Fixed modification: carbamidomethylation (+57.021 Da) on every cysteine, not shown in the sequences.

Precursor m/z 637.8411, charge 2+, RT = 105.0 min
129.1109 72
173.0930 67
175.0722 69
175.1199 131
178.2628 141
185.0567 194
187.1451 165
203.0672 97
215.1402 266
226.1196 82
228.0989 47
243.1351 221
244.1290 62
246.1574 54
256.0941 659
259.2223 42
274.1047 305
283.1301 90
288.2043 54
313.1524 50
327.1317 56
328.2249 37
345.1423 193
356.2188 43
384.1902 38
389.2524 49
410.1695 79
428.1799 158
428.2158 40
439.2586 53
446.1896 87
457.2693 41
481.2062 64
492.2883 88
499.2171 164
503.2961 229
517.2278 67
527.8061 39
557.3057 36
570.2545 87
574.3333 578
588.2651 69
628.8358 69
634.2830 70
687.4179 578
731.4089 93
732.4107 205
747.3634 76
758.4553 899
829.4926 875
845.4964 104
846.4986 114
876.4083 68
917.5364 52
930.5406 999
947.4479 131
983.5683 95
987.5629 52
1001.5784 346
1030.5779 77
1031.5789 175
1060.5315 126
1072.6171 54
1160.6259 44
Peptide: DSAATAALANTLR
Match confidence: very high
Also possible: n/a
Mods: none
Calculated mass: 1273.6626 Da
Explained intensity: 76%
Backbone bonds with an ion: 11 of 12
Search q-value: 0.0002
Protein: Intracellular protease/amidase protein (RHE_CH02638, Q2K6X6)
Residues: 73-85
Organism: Rhizobium etli
Precursor neutral mass: 1273.668 Da
Order not fixed by the main ion series: D1-S2
Fragment matches:
173.0930 int AT
175.0722 a2
175.1199 y1
185.0567 b2-18
187.1451 int TL-28
203.0672 b2
215.1402 int TL
226.1196 int AAT-18
244.1290 int AAT
256.0941 b3-18
274.1047 b3
288.2043 y2
327.1317 b4-18
345.1423 b4
389.2524 y3
428.1799 b5-18
446.1896 b5
492.2883 y10-18^2
499.2171 b6-18
503.2961 y4
517.2278 b6
527.8061 y11-18^2
557.3057 y5-17
570.2545 b7-18
574.3333 y5
588.2651 b7
628.8358 precursor-18^2
687.4179 y6
758.4553 y7
829.4926 y8
930.5406 y9
983.5683 y10-18
1001.5784 y10
1072.6171 y11

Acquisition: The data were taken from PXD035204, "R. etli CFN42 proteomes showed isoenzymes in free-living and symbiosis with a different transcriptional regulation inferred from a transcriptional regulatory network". This one is from Rhizobium etli CFN 42. enzyme=trypsin. MS2 spectra: HCD, acquired on LTQ.